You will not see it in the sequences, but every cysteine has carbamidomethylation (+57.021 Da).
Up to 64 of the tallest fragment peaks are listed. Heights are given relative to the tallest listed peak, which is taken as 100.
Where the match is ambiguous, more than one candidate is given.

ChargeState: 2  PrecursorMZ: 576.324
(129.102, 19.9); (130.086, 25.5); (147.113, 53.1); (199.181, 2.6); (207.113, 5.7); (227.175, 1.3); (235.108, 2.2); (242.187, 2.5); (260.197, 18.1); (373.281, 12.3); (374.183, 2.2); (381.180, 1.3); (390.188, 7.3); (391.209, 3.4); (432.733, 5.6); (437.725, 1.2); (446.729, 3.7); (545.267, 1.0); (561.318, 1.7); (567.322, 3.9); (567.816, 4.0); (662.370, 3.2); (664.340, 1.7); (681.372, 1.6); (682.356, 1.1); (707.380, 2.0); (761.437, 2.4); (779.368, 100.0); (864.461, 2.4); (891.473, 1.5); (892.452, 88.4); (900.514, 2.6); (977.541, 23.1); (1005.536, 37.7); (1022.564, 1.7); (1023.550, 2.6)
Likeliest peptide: SFRVSSDLIK (prob. 99%)
Elemental formula: C51H86N14O16
Theoretical neutral mass: 1150.6346 Da
Matched intensity: 96%
Precursor neutral mass: 1150.633 Da
Assignments: 129.102 is y1-H2O, 130.086 is y1-NH3, 147.113 is y1, 199.181 is internal LI-CO, 207.113 is a2, 227.175 is internal LI, 235.108 is b2, 242.187 is y2-H2O, 260.197 is y2, 373.281 is y3, 374.183 is b3-NH3, 381.180 is b7-H2O++, 390.188 is b7++, 391.209 is b3, 437.725 is b8-H2O++, 446.729 is b8++, 567.322 is precursor-H2O++, 567.816 is precursor-NH3++, 662.370 is y6, 664.340 is b6, 761.437 is y7, 779.368 is b7, 864.461 is a8, 892.452 is b8, 900.514 is y8-NH3, 977.541 is a9, 1005.536 is b9

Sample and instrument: Sample details: run type: standard. MS/MS fragmentation: HCD. The peptides are synthetic standards.